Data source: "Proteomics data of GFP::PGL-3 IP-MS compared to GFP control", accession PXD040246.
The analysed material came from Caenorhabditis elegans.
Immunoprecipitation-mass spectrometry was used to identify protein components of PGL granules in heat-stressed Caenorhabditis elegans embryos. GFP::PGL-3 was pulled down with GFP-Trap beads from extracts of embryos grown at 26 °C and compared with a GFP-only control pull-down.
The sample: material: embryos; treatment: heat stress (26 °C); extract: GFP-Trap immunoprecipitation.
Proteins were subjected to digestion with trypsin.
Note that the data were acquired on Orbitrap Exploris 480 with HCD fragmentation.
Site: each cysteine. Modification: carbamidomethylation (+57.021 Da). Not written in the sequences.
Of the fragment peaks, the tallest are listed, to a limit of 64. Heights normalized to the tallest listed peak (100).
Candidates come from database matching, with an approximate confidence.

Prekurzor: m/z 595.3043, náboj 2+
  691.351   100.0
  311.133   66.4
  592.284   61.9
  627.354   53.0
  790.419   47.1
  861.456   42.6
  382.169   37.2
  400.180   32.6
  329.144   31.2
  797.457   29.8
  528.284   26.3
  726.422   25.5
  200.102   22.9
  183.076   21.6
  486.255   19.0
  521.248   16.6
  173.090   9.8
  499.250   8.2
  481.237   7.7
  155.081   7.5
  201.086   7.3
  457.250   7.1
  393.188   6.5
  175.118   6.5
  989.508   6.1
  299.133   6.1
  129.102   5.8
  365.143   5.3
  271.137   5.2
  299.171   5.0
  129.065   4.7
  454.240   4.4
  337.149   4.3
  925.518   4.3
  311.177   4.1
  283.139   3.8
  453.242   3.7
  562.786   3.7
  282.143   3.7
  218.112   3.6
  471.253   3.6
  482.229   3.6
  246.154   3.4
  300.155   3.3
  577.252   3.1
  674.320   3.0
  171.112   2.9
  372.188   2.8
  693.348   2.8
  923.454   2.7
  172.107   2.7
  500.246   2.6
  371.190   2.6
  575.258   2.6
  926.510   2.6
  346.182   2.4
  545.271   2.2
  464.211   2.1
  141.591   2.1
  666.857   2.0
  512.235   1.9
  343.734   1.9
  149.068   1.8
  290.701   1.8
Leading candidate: EAQAVVAQM[+15.9949]AR
Match confidence: near certain, 99%
Modifications: oxidation on M9
Elemental formula: C48H84N16O17S
Monoisotopic mass: 1188.5921 Da
Share of listed intensity explained: 86%
Backbone bonds with an ion: 9 of 10
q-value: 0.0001
Protein: WD_REPEATS_REGION domain-containing protein (sec-31, G5EFY6)
Location: 1049-1059
Protein's organism: Caenorhabditis elegans
Measured neutral mass: 1188.594 Da
Fragment matches: 171.112 = internal-AV | 172.107 = internal-AQ-CO | 173.090 = a_2+ | 175.118 = y_1+ | 183.076 = b_2-H2O+ | 200.102 = internal-AQ | 201.086 = b_2+ | 246.154 = y_2+ | 271.137 = internal-AQA | 299.171 = internal-QAV | 311.133 = b_3-H2O+ | 329.144 = b_3+ | 346.182 = y_6++ | 372.188 = a_4+ | 382.169 = b_4-H2O+ | 393.188 = y_3+ | 400.180 = b_4+ | 457.250 = y_4-CH4SO+ | 471.253 = a_5+ | 481.237 = b_5-H2O+ | 482.229 = b_5-NH3+ | 499.250 = b_5+ | 521.248 = y_4+ | 528.284 = y_5-CH4SO+ | 575.258 = y_5-NH3+ | 592.284 = y_5+ | 627.354 = y_6-CH4SO+ | 674.320 = y_6-NH3+ | 691.351 = y_6+ | 726.422 = y_7-CH4SO+ | 790.419 = y_7+ | 797.457 = y_8-CH4SO+ | 861.456 = y_8+ | 925.518 = y_9-CH4SO+ | 989.508 = y_9+